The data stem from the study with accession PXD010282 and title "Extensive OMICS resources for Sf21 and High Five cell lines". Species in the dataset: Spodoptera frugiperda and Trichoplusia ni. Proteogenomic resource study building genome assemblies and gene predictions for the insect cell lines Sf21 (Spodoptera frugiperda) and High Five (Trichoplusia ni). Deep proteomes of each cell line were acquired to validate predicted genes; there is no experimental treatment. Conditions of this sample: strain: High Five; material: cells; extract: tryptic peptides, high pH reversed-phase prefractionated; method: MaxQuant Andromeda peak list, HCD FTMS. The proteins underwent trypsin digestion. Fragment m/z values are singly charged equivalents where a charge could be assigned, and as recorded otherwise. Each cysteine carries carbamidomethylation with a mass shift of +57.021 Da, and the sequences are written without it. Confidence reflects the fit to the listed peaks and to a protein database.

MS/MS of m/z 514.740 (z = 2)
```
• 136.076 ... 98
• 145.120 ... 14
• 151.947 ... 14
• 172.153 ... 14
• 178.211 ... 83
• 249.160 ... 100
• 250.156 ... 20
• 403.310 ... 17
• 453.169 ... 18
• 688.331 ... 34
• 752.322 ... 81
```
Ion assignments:
ion	m/z
imm(Y)	136.076
a2	249.160
y7	752.322
Leading candidate: YLGM[Oxidation]EQSGK (prob. 60%)
Measured neutral mass: 1027.465 Da